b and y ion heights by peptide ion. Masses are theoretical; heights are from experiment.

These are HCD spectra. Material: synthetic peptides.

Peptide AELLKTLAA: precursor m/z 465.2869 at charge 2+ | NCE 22
mz:161.092 int:24 y2
mz:201.087 int:100 b2
mz:274.176 int:1 y3
mz:308.705 int:1 y6++
mz:314.171 int:31 b3
mz:365.247 int:23 y7++
mz:375.224 int:3 y4
mz:385.245 int:2 b7++
mz:420.763 int:10 b8++
mz:427.255 int:11 b4
mz:429.768 int:3 y8++
mz:503.319 int:31 y5
mz:555.350 int:2 b5
mz:616.403 int:49 y6
mz:656.398 int:4 b6
mz:729.487 int:89 y7
mz:769.482 int:17 b7
mz:840.519 int:21 b8
mz:858.529 int:2 y8

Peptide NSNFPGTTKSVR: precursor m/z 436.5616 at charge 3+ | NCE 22
mz:175.119 int:1 y1
mz:202.082 int:30 b2
mz:295.685 int:1 y5++
mz:316.125 int:4 b3
mz:346.208 int:1 y6++
mz:361.219 int:4 y3
mz:374.719 int:13 y7++
mz:423.246 int:100 y8++
mz:463.194 int:2 b4
mz:496.780 int:63 y9++
mz:553.801 int:70 y10++
mz:597.317 int:67 y11++
mz:748.431 int:1 y7
mz:845.484 int:18 y8

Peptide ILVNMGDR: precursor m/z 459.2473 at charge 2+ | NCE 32
mz:175.119 int:16 y1
mz:227.175 int:39 b2
mz:290.146 int:1 y2
mz:296.629 int:1 y5++
mz:326.244 int:2 b3
mz:346.163 int:1 y6++
mz:347.167 int:8 y3
mz:402.705 int:1 y7++
mz:440.287 int:1 b4
mz:478.208 int:11 y4
mz:592.251 int:47 y5
mz:691.319 int:100 y6
mz:804.403 int:29 y7

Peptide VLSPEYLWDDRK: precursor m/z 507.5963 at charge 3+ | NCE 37
mz:147.113 int:4 y1
mz:152.111 int:3 y2++
mz:209.624 int:1 y3++
mz:213.160 int:38 b2
mz:300.192 int:4 b3
mz:303.214 int:38 y2
mz:360.177 int:3 y5++
mz:416.719 int:5 y6++
mz:418.241 int:65 y3
mz:498.251 int:7 y7++
mz:526.287 int:1 b5
mz:533.268 int:39 y4
mz:562.772 int:4 y8++
mz:611.299 int:28 y9++
mz:654.815 int:9 y10++
mz:689.350 int:2 b6
mz:719.347 int:100 y5
mz:832.431 int:68 y6
mz:995.495 int:74 y7
mz:1124.537 int:35 y8
mz:1221.590 int:8 y9

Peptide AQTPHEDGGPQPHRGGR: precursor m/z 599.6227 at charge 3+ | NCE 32
mz:200.103 int:30 b2
mz:301.151 int:10 b3
mz:340.191 int:1 y6++
mz:509.768 int:28 y10++
mz:567.282 int:11 y11++
mz:631.803 int:27 y12++
mz:700.332 int:13 y13++
mz:748.859 int:100 y14++
mz:799.383 int:40 y15++

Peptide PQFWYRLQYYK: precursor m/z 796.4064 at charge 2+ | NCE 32
mz:147.113 int:31 y1
mz:226.119 int:100 b2
mz:310.176 int:38 y2
mz:373.187 int:28 b3
mz:439.719 int:3 b6++
mz:473.239 int:19 y3
mz:496.261 int:2 b7++
mz:559.266 int:5 b4
mz:560.290 int:22 b8++
mz:601.298 int:4 y4
mz:610.317 int:1 y8++
mz:641.822 int:13 b9++
mz:683.851 int:7 y9++
mz:714.382 int:5 y5
mz:722.330 int:2 b5
mz:723.354 int:3 b10++
mz:747.880 int:13 y10++
mz:870.483 int:9 y6
mz:878.431 int:10 b6
mz:991.515 int:6 b7
mz:1033.547 int:18 y7
mz:1119.573 int:23 b8
mz:1219.626 int:29 y8
mz:1282.637 int:16 b9
mz:1366.694 int:51 y9
mz:1445.700 int:7 b10
mz:1494.753 int:8 y10

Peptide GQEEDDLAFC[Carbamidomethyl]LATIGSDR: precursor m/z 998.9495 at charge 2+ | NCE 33
mz:175.119 int:26 y1
mz:186.087 int:26 b2
mz:290.146 int:4 y2
mz:315.130 int:16 b3
mz:377.178 int:8 y3
mz:434.199 int:66 y4
mz:547.283 int:22 y5
mz:559.199 int:4 b5
mz:648.331 int:46 y6
mz:674.226 int:6 b6
mz:719.368 int:44 y7
mz:787.310 int:5 b7
mz:832.452 int:32 y8
mz:858.348 int:8 b8
mz:992.483 int:68 y9
mz:1005.416 int:3 b9
mz:1139.551 int:100 y10
mz:1210.589 int:90 y11
mz:1323.673 int:24 y12
mz:1438.699 int:13 y13
mz:1553.726 int:12 y14
mz:1682.769 int:4 y15

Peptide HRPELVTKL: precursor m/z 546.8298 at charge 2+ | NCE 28
mz:132.102 int:22 y1
mz:260.197 int:47 y2
mz:294.167 int:23 b2
mz:361.245 int:23 y3
mz:417.235 int:20 b7++
mz:633.347 int:20 b5
mz:732.415 int:100 b6
mz:799.492 int:17 y7
mz:833.463 int:69 b7

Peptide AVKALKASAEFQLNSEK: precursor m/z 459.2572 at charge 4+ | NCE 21
mz:147.113 int:7 y1
mz:171.113 int:12 b2
mz:239.119 int:3 y4++
mz:276.155 int:2 y2
mz:295.661 int:9 y5++
mz:299.208 int:3 b3
mz:323.862 int:3 b10+++
mz:359.690 int:5 y6++
mz:363.187 int:23 y3
mz:370.245 int:4 b4
mz:372.885 int:2 b11+++
mz:415.571 int:9 b12+++
mz:420.769 int:5 b9++
mz:433.224 int:6 y7++
mz:451.233 int:1 y12+++
mz:477.230 int:99 y4
mz:483.329 int:27 b5
mz:485.290 int:86 b10++
mz:520.291 int:1 b15+++
mz:555.305 int:1 y15+++
mz:558.824 int:56 b11++
mz:590.314 int:100 y5
mz:611.424 int:2 b6
mz:622.854 int:61 b12++
mz:679.396 int:5 b13++
mz:682.461 int:2 b7
mz:718.373 int:15 y6
mz:769.493 int:1 b8
mz:969.573 int:3 b10
mz:1116.641 int:2 b11

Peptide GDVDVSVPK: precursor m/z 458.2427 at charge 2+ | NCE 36
mz:147.113 int:9 y1
mz:173.056 int:9 b2
mz:244.166 int:100 y2
mz:272.124 int:3 b3
mz:343.234 int:5 y3
mz:387.151 int:3 b4
mz:430.266 int:8 y4
mz:486.219 int:1 b5
mz:529.334 int:9 y5
mz:573.251 int:1 b6
mz:644.361 int:17 y6
mz:743.430 int:2 y7

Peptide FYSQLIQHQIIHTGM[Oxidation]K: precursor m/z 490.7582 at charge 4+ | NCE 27
mz:147.113 int:9 y1
mz:295.142 int:5 y5++
mz:311.139 int:13 b2
mz:351.170 int:4 y3
mz:351.684 int:3 y6++
mz:441.240 int:3 y11+++
mz:452.217 int:9 y4
mz:472.255 int:11 y8++
mz:478.934 int:11 y12+++
mz:521.621 int:9 y13+++
mz:540.785 int:20 y9++
mz:550.631 int:100 y14+++
mz:589.276 int:6 y5
mz:604.814 int:14 y10++
mz:604.986 int:28 y15+++
mz:605.307 int:29 b15+++
mz:661.356 int:46 y11++
mz:702.360 int:10 y6
mz:717.898 int:73 y12++
mz:781.927 int:5 y13++
mz:815.444 int:5 y7
mz:825.443 int:19 y14++

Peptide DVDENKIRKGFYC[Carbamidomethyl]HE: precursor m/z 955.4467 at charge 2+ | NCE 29
mz:285.119 int:51 y2
mz:445.150 int:33 y3
mz:608.213 int:15 y4
mz:669.343 int:9 y10++
mz:726.364 int:23 y11++
mz:790.886 int:56 y12++
mz:812.303 int:18 y6
mz:813.391 int:12 b13++
mz:814.394 int:8 b7
mz:848.399 int:25 y13++
mz:881.920 int:100 b14++
mz:897.933 int:45 y14++
mz:940.398 int:10 y7
mz:970.495 int:11 b8
mz:1096.499 int:18 y8
mz:1098.590 int:11 b9
mz:1209.583 int:12 y9